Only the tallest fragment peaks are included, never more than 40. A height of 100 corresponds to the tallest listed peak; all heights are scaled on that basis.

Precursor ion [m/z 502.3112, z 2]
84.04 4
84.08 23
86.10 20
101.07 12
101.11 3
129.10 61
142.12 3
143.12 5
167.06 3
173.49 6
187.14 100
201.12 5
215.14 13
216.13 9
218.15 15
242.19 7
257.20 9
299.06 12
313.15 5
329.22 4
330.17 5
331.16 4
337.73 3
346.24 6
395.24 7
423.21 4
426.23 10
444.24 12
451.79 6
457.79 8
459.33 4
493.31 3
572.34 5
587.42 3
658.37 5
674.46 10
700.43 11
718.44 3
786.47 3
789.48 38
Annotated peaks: 84.08 [immonium K-NH3]; 86.10 [immonium L/I]; 101.11 [immonium K]; 187.14 [a2]; 201.12 [y2-NH3]; 215.14 [b2]; 216.13 [internal SK]; 218.15 [y2]; 242.19 [internal KL]; 257.20 [internal KK]; 313.15 [internal DSK-H2O]; 329.22 [y3-NH3]; 330.17 [b3]; 331.16 [internal DSK]; 337.73 [y6++]; 346.24 [y3]; 395.24 [y7++]; 444.24 [internal LDSK]; 451.79 [y8++]; 457.79 [b8++]; 459.33 [y4]; 493.31 [p-H2O++]; 587.42 [y5]; 658.37 [b6]; 674.46 [y6]; 786.47 [b7]; 789.48 [y7]
First choice: TLDSKLKKA
How sure: 0.99
Elemental formula: C44H82N12O14 | Calculated mass: 1002.6073 Da | Error: +0.5 ppm | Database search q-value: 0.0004 | Source protein: Cytoskeleton-associated protein 2-like (CKAP2L, Q8IYA6) | Order not shown by the fragments: none

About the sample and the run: Species sampled: Homo sapiens. Sample details: run type: fraction series; strain: SK-N-MC expressing HLA-A*02:01; material: cells; health: Ewing sarcoma; treatment: interferon gamma; dose: 100 IU/mL; time: 24 h; extract: HLA class I peptides (bb7.2 immunoprecipitation); fraction: 10. No digest: the peptides were measured without adding a protease. Fragment spectra were generated by HCD and measured on Orbitrap Fusion.